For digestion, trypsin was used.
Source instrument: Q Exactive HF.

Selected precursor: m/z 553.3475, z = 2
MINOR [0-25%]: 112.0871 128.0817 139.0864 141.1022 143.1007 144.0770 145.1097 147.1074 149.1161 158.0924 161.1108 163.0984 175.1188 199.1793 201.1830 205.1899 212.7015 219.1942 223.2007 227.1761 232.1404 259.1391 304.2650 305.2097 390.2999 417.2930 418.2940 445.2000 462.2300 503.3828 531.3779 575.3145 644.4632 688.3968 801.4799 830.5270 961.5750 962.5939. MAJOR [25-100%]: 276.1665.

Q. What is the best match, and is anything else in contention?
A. [+304.2054]-LIIADTR [near certain]

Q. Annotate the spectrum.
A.
276.1665: y2
418.2940: b1
531.3779: b2
175.1188: y1
830.5270: b5
688.3968: y6
259.1391: y2-NH3
158.0924: y1-NH3
305.2097: cleaved tag
644.4632: b3
575.3145: y5
503.3828: a2
390.2999: a1
112.0871: Imm-R-NH3
227.1761: internal-II
199.1793: internal-II-CO
445.2000: y4-NH3
462.2300: y4

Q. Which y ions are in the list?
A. y1, y2, y4, y5 and y6.

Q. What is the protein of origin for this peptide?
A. E1 ubiquitin-activating enzyme (A0A3Q1GLA4), residues 186 to 192; the same sequence is also encoded elsewhere (other genes: 1).